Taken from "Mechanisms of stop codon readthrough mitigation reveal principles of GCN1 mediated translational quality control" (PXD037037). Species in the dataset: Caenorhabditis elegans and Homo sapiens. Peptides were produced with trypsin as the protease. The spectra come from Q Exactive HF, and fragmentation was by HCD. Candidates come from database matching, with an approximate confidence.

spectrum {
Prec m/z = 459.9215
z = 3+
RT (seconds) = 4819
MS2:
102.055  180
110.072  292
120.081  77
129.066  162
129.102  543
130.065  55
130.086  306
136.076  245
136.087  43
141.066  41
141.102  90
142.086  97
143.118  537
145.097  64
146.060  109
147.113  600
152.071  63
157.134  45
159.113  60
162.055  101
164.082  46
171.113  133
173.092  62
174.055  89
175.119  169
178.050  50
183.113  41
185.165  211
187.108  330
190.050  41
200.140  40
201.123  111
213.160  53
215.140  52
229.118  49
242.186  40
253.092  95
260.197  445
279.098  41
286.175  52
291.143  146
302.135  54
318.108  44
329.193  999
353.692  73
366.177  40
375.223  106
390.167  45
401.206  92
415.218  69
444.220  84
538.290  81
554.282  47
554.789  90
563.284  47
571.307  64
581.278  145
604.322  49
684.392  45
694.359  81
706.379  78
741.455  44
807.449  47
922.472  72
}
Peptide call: GLVK[Carboxymethyl]DIIHDPGR
P(correct): 0.75
Close rivals: other - 0.25
Annotated peaks: imm H 110.072; a2 143.118; b2 171.113; y1 175.119; a3 242.186; y5^2+ 291.143; y3 329.193; internal IHD 366.177; internal K[Carboxymethyl]DI 415.218; y4 444.220; b5-17 554.282; y9^2+ 554.789; b5 571.307; y5 581.278; y10^2+ 604.322; b6 684.392; y6 694.359; y7 807.449; y8 922.472